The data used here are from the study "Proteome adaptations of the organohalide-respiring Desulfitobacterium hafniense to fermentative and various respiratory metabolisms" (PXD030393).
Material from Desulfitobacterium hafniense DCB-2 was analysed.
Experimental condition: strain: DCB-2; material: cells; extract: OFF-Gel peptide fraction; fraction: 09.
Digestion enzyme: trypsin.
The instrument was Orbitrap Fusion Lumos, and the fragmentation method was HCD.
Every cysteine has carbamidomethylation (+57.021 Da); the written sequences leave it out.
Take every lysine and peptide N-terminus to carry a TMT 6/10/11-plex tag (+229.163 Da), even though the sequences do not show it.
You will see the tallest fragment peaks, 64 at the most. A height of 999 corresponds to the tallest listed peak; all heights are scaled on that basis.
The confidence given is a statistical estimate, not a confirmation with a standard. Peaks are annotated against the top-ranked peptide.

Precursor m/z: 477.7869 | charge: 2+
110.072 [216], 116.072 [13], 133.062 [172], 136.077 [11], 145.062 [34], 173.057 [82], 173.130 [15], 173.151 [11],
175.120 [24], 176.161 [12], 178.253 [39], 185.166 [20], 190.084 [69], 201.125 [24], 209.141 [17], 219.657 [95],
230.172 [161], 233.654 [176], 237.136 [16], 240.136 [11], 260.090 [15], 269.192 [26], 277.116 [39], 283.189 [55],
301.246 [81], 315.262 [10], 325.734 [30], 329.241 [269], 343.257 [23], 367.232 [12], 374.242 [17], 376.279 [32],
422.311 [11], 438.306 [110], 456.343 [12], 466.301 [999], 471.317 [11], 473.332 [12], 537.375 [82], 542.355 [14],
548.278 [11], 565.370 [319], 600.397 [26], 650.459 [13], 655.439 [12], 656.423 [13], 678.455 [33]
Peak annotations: [(133.062, "y1"), (190.084, "y2"), (277.116, "y3"), (329.241, "b1"), (466.301, "b2"), (565.370, "b3"), (678.455, "b4"), (173.057, "y2-17"), (260.090, "y3-17"), (374.242, "b5-18^2+"), (301.246, "a1"), (438.306, "a2"), (537.375, "a3"), (650.459, "a4"), (145.062, "internal SG"), (173.130, "internal IS-28"), (201.125, "internal IS"), (209.141, "internal HV-28"), (237.136, "internal HV"), (110.072, "Imm-H"), (230.172, "cleaved tag")]
Best hit: VHVISGN - 98%
Modifications: only the fixed ones | Elemental formula: C39[13C]4H72N11[15N]O12 | Monoisotopic mass: 953.5497 Da | Bonds covered: 6 of 6 | Protein match: AAA ATPase (Dhaf_0648, B8FVS7) | Residues: 89-95 | Protein's organism: Desulfitobacterium hafniense | Precursor neutral mass: 953.559 Da | Order not fixed by the main ion series: none